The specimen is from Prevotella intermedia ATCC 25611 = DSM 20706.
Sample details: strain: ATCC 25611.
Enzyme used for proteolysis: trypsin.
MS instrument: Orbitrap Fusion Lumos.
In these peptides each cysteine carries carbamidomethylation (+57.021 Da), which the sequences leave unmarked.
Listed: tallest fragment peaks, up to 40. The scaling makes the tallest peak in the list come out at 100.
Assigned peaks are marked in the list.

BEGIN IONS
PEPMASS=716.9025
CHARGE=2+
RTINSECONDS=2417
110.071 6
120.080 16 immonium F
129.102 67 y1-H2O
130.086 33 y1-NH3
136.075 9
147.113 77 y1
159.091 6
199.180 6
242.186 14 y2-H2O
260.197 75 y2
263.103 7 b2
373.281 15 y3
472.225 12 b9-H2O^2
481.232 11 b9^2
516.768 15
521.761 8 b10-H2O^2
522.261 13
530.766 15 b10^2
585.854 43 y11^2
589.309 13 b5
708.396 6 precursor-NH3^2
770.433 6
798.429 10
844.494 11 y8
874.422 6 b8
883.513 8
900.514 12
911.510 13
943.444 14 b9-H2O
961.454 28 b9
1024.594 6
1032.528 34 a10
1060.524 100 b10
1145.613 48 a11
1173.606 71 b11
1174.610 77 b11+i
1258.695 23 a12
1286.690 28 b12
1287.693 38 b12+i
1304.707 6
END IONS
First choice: FDGLRPGMSVILK 0.99
Modified residues: none
Elemental formula: C65H109N17O17S
Calculated mass: 1431.7908 Da
Precursor mass error: -0.3 ppm
Share of listed intensity explained: 88%